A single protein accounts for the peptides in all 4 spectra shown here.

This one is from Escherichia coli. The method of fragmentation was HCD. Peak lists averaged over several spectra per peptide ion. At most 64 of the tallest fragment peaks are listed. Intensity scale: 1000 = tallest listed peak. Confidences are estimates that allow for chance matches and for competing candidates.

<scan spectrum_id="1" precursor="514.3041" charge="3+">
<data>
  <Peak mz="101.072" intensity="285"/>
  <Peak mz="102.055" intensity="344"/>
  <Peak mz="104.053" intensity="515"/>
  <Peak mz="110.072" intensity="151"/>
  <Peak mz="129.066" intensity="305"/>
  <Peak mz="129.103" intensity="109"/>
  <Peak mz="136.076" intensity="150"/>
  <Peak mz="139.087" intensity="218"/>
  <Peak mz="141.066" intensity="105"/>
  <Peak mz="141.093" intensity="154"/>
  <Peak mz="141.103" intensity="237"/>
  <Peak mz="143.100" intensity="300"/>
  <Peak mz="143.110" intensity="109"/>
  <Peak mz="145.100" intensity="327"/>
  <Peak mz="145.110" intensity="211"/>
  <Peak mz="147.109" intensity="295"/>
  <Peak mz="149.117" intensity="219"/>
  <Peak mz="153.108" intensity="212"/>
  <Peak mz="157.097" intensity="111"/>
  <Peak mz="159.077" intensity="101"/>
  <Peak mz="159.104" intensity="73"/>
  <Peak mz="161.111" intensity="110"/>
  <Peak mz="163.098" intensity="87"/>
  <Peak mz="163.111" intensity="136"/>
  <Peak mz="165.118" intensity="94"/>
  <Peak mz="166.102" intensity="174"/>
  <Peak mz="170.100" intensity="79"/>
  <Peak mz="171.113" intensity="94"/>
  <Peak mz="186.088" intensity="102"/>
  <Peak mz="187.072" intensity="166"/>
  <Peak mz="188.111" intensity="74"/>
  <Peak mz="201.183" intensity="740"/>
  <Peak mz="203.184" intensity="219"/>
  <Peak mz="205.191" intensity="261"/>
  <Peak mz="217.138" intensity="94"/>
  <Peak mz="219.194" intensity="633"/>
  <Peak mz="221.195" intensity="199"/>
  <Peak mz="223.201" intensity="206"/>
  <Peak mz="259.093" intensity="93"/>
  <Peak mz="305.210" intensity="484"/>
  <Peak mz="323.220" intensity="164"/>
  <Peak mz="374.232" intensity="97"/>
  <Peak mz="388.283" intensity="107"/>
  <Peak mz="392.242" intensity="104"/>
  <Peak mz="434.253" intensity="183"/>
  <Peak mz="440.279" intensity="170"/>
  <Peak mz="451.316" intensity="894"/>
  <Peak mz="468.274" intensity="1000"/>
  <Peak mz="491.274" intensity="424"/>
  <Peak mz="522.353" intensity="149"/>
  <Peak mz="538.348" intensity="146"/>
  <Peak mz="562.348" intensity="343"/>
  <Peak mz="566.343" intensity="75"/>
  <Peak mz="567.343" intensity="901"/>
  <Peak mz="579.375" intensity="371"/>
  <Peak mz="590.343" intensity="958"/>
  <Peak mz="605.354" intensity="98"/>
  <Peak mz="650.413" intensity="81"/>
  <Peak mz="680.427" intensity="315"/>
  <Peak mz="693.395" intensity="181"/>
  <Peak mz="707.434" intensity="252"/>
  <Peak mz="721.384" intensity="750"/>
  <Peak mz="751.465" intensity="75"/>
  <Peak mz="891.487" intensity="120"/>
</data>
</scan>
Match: (itraq8)-EGVMIGAGAK(itraq8) [99%]
Ion assignments:
590.34 → b3
451.32 → y1
721.38 → b4
104.05 → Imm-M
305.21 → tag ion
491.27 → b2
579.38 → y3
102.06 → Imm-E
562.35 → a3
707.43 → y5
434.25 → b1
693.40 → a4
522.35 → y2
891.49 → b6
186.09 → internal GAG
650.41 → y4

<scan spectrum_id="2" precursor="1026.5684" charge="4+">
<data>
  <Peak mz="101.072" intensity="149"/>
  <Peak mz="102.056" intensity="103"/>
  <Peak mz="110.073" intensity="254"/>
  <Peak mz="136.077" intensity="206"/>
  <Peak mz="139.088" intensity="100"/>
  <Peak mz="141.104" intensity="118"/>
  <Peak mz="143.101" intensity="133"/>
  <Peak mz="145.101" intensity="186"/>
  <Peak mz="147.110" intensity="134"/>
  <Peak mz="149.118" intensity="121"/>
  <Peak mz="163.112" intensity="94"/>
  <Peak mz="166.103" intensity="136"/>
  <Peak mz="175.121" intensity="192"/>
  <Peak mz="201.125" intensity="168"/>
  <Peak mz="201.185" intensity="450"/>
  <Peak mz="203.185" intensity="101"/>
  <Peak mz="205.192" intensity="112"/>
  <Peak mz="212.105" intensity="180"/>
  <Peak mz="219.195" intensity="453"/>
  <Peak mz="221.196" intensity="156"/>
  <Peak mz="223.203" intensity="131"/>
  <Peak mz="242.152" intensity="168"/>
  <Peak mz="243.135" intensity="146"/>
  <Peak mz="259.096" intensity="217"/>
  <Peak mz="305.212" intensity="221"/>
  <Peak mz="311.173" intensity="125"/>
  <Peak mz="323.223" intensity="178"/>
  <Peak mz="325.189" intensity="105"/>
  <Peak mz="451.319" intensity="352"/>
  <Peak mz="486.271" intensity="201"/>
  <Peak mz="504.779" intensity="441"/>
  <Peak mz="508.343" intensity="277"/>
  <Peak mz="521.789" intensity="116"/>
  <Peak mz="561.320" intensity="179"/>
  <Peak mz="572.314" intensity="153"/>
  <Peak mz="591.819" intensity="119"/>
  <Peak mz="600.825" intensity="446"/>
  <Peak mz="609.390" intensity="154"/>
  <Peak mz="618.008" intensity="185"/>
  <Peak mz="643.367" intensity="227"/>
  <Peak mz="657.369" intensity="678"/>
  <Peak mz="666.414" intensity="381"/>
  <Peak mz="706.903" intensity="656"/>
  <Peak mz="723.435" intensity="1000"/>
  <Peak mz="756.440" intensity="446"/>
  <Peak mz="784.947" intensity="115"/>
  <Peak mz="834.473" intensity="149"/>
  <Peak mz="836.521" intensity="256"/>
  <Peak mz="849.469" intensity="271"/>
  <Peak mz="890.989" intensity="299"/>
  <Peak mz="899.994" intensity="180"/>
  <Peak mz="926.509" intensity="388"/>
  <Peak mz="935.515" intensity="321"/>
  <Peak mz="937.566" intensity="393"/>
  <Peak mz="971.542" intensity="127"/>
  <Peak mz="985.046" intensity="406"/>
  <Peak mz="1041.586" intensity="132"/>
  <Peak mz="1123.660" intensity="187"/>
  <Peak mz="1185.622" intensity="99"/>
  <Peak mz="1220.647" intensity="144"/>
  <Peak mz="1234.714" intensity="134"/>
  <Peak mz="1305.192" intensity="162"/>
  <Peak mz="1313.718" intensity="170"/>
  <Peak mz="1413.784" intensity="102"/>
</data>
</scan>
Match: (itraq8)-GIMLDHATGIVVGETAVIENDVSILQSVTLGGTGK(itraq8) [99%]
Ion assignments:
723.44 → y5
657.37 → b10++
706.90 → b11++
756.44 → b12++
600.83 → b9++
985.05 → b17++
937.57 → y7
926.51 → b16-H2O++
666.41 → y4
451.32 → y1
935.52 → b16++
890.99 → b15-H2O++
508.34 → y2
849.47 → b14++
836.52 → y6
110.07 → Imm-H
305.21 → tag ion
486.27 → b6++
1123.66 → y9
899.99 → b15++
1313.72 → b10
242.15 → internal LQ
201.13 → internal SI
1305.19 → b23-NH3++
609.39 → y3
572.31 → b8++
101.07 → Imm-Q
834.47 → b5
243.14 → internal IE
1220.65 → b21++
1234.71 → y10-NH3
1041.59 → b18++
971.54 → b6
591.82 → b9-H2O++
521.79 → b7++
784.95 → b13++
102.06 → Imm-E

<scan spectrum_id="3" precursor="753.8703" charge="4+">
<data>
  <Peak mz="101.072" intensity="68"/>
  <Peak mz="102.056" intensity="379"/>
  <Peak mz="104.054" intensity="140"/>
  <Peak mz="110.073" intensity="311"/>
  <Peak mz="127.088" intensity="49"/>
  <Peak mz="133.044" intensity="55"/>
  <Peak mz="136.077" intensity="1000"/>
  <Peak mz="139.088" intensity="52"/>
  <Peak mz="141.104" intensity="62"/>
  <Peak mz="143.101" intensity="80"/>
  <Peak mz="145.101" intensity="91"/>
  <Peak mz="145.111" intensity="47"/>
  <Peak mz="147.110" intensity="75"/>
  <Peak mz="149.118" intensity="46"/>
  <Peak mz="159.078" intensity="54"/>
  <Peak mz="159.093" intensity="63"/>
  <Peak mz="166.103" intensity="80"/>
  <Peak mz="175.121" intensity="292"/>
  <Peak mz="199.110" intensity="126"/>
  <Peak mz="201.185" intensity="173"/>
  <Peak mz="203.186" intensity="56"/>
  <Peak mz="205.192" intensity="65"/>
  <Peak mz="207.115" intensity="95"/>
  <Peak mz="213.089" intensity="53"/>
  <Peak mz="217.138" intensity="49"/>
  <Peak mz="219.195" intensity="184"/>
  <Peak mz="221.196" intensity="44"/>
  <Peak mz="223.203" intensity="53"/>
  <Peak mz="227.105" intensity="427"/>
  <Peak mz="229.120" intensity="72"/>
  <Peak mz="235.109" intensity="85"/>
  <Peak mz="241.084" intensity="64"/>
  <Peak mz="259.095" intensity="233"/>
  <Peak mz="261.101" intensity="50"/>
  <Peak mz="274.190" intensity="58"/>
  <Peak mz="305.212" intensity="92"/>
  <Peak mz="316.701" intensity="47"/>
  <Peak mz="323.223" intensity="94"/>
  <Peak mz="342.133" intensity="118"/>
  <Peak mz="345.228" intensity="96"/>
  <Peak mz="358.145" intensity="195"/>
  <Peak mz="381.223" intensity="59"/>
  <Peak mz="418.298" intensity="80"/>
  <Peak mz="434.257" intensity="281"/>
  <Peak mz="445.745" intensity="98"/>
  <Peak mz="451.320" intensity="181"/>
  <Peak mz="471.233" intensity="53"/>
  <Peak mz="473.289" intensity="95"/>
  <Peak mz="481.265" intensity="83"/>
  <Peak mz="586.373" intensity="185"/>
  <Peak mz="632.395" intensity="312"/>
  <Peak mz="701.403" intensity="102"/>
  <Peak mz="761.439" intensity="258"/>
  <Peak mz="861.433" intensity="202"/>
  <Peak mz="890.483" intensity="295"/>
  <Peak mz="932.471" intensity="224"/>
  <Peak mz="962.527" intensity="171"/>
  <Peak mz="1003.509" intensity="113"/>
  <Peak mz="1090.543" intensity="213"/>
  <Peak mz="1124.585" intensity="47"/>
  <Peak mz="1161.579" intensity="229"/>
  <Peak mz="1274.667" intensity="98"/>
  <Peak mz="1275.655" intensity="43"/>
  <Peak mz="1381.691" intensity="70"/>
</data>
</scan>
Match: (itraq8)-EVVEEAYAADPEMIASAAC(cam)DIQAVR [99%]
Ion assignments:
136.08 → Imm-Y
227.11 → internal PE
102.06 → Imm-E
632.40 → b3
890.48 → b5
175.12 → y1
434.26 → b1
761.44 → b4
259.10 → internal EE
1161.58 → y11
932.47 → y8
1090.54 → y10
861.43 → y7
358.15 → internal PEM
586.37 → y5
104.05 → Imm-M
199.11 → internal PE-CO
342.13 → internal DPE
1003.51 → y9
701.40 → y6
1274.67 → y12
345.23 → y3
473.29 → y4
207.12 → internal AY-CO
305.21 → tag ion
235.11 → internal AY
229.12 → internal VE
1381.69 → b10
101.07 → Imm-Q
241.08 → internal EE-H2O
274.19 → y2
133.04 → Imm-C(cam)
159.08 → internal AS
213.09 → internal DP
471.23 → internal PEMI
1124.59 → b7
1275.66 → y12 isotope

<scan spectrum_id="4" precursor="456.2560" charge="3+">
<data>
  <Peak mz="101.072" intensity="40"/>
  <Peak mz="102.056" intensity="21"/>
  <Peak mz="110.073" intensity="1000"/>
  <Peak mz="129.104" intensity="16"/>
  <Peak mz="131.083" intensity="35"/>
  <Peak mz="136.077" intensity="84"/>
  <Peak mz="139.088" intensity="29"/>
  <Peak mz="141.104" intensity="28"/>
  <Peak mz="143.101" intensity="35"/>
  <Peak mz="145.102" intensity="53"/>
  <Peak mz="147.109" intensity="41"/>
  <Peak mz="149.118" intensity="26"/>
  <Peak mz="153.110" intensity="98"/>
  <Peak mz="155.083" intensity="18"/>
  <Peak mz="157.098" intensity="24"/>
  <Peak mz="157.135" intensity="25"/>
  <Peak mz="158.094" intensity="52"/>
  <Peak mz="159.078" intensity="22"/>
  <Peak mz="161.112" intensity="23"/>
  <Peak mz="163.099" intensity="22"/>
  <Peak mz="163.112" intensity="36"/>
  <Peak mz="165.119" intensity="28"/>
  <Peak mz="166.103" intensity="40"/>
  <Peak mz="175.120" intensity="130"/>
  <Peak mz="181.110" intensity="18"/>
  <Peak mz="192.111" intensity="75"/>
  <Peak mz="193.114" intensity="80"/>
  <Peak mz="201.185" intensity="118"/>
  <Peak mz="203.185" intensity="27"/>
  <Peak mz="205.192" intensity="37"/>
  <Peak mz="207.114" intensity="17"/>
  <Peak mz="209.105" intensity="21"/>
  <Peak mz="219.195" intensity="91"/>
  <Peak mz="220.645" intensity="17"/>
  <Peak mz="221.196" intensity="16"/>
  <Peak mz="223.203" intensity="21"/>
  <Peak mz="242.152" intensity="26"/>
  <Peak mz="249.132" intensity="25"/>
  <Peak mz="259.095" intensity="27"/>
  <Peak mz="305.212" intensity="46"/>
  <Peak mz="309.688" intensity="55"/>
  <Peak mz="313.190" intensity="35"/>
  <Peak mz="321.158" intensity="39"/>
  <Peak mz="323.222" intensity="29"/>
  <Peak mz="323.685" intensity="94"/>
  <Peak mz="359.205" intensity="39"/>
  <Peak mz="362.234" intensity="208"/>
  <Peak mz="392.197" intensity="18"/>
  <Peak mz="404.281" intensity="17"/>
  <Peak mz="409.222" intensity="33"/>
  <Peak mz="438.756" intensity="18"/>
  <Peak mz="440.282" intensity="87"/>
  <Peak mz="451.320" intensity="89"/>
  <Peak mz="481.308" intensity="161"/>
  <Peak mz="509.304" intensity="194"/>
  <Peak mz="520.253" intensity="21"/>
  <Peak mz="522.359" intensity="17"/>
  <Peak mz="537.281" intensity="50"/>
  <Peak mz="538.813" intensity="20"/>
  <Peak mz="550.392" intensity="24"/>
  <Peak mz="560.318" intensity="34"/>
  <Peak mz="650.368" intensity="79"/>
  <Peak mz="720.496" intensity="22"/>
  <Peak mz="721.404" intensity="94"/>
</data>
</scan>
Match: (itraq8)-GFHALQAYR [99%]
Ion assignments:
110.07 → Imm-H
362.23 → b1
509.30 → b2
481.31 → a2
175.12 → y1
323.69 → b3++
721.40 → y6
136.08 → Imm-Y
650.37 → y5
158.09 → y1-NH3
537.28 → y4
305.21 → tag ion
101.07 → Imm-Q
321.16 → y2-NH3
359.21 → b4++
313.19 → internal ALQ
409.22 → y3
242.15 → internal LQ
209.11 → internal HA
520.25 → y4-NH3
392.20 → y3-NH3
181.11 → internal HA-CO

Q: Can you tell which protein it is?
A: Serine acetyltransferase (cysE, P0A9D4).

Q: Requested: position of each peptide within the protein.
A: EVVEEAYAADPEMIASAACDIQAVR (65-89), GFHALQAYR (107-115), GIMLDHATGIVVGETAVIENDVSILQSVTLGGTGK (153-187), EGVMIGAGAK (198-207).

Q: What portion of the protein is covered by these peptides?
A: 29%, that is 79 of 273 residues.